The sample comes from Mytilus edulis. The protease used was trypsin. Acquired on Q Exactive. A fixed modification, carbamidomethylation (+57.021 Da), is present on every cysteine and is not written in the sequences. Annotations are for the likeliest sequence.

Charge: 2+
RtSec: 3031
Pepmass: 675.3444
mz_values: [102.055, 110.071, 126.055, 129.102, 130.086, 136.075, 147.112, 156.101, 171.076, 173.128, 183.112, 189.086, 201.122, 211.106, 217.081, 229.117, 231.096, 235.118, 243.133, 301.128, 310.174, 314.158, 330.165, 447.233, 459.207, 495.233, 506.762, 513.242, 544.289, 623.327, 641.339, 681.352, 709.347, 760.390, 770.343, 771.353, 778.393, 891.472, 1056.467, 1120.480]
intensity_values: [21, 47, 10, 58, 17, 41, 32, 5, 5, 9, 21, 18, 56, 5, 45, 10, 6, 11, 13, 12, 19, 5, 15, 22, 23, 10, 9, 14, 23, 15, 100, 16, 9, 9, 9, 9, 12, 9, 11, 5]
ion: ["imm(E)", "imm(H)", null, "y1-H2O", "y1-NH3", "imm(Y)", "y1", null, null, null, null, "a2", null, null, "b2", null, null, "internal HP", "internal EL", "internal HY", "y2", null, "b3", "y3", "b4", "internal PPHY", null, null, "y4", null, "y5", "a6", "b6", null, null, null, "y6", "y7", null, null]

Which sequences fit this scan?
#1 SELELHPPHYK - 0.99

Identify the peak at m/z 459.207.
The peak at m/z 459.207 comes from b4, that is, the first 4 residues (SELE), charge 1+.

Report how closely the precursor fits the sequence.
Since the calculated m/z is 675.3461, the error works out to -2.4 ppm.

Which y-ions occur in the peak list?
y1, y2, y3, y4, y5, y6 and y7.